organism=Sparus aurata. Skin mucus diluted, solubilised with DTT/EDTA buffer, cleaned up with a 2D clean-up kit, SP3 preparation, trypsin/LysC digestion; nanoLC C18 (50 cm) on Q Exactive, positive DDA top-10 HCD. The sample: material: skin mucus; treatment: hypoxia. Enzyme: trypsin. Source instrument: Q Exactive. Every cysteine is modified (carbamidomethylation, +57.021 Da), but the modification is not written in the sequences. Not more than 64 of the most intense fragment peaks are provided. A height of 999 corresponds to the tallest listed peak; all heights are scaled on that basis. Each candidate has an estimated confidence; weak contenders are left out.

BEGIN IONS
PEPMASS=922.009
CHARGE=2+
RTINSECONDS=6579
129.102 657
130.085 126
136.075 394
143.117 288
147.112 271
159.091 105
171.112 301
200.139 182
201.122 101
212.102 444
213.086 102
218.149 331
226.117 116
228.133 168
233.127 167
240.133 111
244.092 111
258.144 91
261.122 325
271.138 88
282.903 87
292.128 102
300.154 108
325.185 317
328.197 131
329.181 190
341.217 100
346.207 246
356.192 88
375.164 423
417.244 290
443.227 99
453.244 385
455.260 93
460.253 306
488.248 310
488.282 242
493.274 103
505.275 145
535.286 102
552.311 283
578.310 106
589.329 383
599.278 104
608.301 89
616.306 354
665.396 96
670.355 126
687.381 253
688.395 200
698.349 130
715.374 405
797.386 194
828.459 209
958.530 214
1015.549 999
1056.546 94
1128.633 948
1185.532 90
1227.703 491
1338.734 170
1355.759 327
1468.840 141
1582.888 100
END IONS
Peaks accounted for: {"147.112": "y1 +K", "218.149": "y2 +A", "346.207": "y3 +Q", "417.244": "y4 +A", "488.282": "y5 +A", "589.329": "y6 +T", "688.395": "y7 +V", "958.530": "y10 +GNV", "1015.549": "y11 +G", "1128.633": "y12 +I", "1227.703": "y13 +V", "1355.759": "y14 +Q", "1468.840": "y15 +L", "1582.888": "y16 +N", "261.122": "b2 +YP", "375.164": "b3 +N", "488.248": "b4 +L", "616.306": "b5 +Q", "715.374": "b6 +V", "828.459": "b7 +I", "1056.546": "b10 +GGN", "129.102": "y1-H2O", "130.085": "y1-NH3", "200.139": "y2-H2O", "201.122": "y2-NH3", "328.197": "y3-H2O", "329.181": "y3-NH3", "1338.734": "y14-NH3", "599.278": "b5-NH3", "698.349": "b6-NH3", "233.127": "a2", "460.253": "a4", "687.381": "a6", "143.117": "int. IG-CO", "171.112": "int. IG", "212.102": "int. PN", "228.133": "int. NL", "271.138": "int. GNV", "325.185": "int. PNL", "341.217": "int. LQV", "356.192": "int. NLQ", "453.244": "int. PNLQ", "455.260": "int. NLQV", "552.311": "int. PNLQV", "665.396": "int. PNLQVI", "136.075": "Y immonium"}
Likeliest peptide: YPNLQVIGGNVVTAAQAK
Probability: 99%
Molecular formula: C82H135N23O25
Calculated mass: 1841.9999 Da
Matched intensity: 87%
Bonds covered: 15 of 17
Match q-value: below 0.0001
From protein: Inosine-5'-monophosphate dehydrogenase (IMPDH2, A0A671YWZ2)
Protein's organism: Sparus aurata
Order not shown by the fragments: Y1-P2, G9-N10